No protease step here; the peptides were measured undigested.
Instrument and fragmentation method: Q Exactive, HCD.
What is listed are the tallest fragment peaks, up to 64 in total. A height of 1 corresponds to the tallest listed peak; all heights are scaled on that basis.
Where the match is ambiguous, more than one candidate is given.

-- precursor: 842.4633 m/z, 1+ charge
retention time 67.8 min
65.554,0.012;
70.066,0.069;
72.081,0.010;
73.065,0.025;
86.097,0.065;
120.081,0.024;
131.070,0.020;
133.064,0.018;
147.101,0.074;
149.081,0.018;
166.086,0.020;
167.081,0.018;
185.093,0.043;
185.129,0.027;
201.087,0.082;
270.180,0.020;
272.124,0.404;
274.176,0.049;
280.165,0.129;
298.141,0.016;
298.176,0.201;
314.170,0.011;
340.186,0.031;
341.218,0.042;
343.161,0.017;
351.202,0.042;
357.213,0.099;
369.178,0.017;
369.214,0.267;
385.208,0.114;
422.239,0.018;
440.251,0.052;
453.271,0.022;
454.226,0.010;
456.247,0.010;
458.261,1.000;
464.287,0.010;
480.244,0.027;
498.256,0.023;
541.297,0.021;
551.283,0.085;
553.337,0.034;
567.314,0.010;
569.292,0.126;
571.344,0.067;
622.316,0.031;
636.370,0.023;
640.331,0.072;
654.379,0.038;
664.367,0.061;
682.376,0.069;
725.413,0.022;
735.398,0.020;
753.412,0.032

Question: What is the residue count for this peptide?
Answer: It contains 9 residues.

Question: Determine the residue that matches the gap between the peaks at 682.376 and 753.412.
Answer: Difference 71.036, in line with alanine (A) (residue mass 71.037).

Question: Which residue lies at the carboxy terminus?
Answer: Alanine (A)

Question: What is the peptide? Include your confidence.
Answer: AEALPSLAA
Match confidence: firm
Could also be: none

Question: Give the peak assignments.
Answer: {"imm(P)": 70.066, "imm(L/I)": 86.097, "int(PS-H2O)": 167.081, "int(PS)": 185.093, "int(AL)": 185.129, "b2": 201.087, "b3": 272.124, "y3": 274.176, "int(LPS-H2O)": 280.165, "int(LPS)": 298.176, "int(EAL)": 314.170, "a4": 357.213, "int(ALPS)": 369.214, "b4": 385.208, "y5-H2O": 440.251, "y5": 458.261, "a6": 541.297, "b6-H2O": 551.283, "y6-H2O": 553.337, "b6": 569.292, "y6": 571.344, "a7": 654.379, "b7-H2O": 664.367, "b7": 682.376, "b8-H2O": 735.398, "b8": 753.412}

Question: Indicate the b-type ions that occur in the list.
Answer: b2, b3, b4, b6, b7 and b8.

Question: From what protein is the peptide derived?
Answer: MHC class II transactivator (CIITA, P33076), residues 1036 to 1044.

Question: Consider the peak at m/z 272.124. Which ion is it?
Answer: The peak at m/z 272.124 is assigned to b3, which represents the first 3 residues (AEA), charge 1+.